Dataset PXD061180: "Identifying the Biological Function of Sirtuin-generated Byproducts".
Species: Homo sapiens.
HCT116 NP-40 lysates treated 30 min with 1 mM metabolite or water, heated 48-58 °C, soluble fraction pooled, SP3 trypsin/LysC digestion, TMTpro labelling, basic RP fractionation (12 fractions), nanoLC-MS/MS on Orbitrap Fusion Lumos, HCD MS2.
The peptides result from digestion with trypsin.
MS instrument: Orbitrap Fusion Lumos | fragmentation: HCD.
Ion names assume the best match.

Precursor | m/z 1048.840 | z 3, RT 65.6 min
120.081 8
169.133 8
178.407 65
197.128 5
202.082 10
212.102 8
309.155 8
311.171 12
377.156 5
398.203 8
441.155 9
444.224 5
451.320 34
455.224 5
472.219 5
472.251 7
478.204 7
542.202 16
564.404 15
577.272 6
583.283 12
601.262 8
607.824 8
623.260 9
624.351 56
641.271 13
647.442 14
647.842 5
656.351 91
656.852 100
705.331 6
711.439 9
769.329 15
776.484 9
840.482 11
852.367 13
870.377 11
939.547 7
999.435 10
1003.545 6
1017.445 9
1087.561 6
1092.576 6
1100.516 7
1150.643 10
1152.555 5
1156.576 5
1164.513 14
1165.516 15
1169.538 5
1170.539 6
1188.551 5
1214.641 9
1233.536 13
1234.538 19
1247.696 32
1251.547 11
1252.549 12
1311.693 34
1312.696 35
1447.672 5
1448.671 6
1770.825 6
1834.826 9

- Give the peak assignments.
  y1 +K(+304.21) 451.320 | y2 +L 564.404 | y3 +M(+15.99) 711.439 | y4 +E 840.482 | y5 +Y 1003.545 | y7 +PN 1214.641 | y7^2+ 607.824 | y8 +P 1311.693 | y8^2+ 656.351 | b3 +(+42.01)-M(+15.99)NH 441.155 | b4 +T 542.202 | b5 +V 641.271 | b6 +Q 769.329 | b7 +T 870.377 | b8 +F 1017.445 | b9 +F 1164.513 | b10 +S 1251.547 | b12 +PV 1447.672 | y3-CH4SO 647.442 | y4-CH4SO 776.484 | y5-CH4SO 939.547 | y7-CH4SO 1150.643 | y8-CH4SO 1247.696 | y8-CH4SO^2+ 624.351 | y8-NH3^2+ 647.842 | b3-CH4SO 377.156 | b4-CH4SO 478.204 | b5-CH4SO 577.272 | b5-H2O 623.260 | b6-CH4SO 705.331 | b7-H2O 852.367 | b8-H2O 999.435 | b9-CH4SO 1100.516 | b10-H2O 1233.536 | PV-CO internal 169.133 | PV internal 197.128 | NS internal 202.082 | PN internal 212.102 | PPN internal 309.155 | PVN internal 311.171 | SPVN internal 398.203 | PVNSG internal 455.224 | PPNY internal 472.219 | PVNSGQ internal 583.283 | PPNYE internal 601.262 | Imm-F 120.081 | y8^2+ 13C 656.852 | b9 13C 1165.516 | b10-H2O 13C 1234.538 | b10 13C 1252.549 | y8 13C 1312.696 | b12 13C 1448.671

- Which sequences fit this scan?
  (+42.01)-M(+15.99)NHTVQTFFSPVNSGQPPNYEM(+15.99)LK(+304.21) (prob. 0.99)

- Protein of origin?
  Interferon-induced transmembrane protein 3 (IFITM3, Q01628), residues 1 to 24; number of other genes with the same peptide: 1.

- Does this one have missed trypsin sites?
  There are none.

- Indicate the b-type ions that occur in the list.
  b3, b4, b5, b6, b7, b8, b9, b10 and b12.